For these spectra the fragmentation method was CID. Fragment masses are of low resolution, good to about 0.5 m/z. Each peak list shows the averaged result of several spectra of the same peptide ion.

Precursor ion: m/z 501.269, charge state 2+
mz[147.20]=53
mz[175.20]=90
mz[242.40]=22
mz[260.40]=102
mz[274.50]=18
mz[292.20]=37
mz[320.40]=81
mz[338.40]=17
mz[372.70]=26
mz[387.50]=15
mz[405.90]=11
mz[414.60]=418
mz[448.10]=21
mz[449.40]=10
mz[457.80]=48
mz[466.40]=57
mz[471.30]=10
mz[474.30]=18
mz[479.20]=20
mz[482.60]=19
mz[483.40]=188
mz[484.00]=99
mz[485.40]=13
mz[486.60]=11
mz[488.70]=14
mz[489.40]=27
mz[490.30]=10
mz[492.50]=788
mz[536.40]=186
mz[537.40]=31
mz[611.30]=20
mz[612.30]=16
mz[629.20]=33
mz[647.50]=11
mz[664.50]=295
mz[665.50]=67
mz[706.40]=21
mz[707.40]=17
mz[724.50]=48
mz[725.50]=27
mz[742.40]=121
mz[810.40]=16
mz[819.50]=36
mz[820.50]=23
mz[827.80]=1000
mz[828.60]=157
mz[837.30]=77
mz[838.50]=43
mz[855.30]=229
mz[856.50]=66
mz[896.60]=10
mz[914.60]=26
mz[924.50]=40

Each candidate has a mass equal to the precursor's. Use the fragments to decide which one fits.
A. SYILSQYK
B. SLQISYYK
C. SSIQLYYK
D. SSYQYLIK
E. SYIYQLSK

D - SSYQYLIK. b and y ions with a match: 4 for A, 4 for B, 7 for C, 14 for D and 4 for E.

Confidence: 99%
Identified fragments: 175.20 -> b2, 242.40 -> y2-H2O, 260.40 -> y2, 320.40 -> b3-H2O, 414.60 -> y6(2+), 457.80 -> y7(2+), 466.40 -> b4, 492.50 -> prec-H2O(2+), 536.40 -> y4, 537.40 -> y4+i, 611.30 -> b5-H2O, 629.20 -> b5, 664.50 -> y5, 665.50 -> y5+i, 724.50 -> b6-H2O, 742.40 -> b6, 827.80 -> y6, 855.30 -> b7, 914.60 -> y7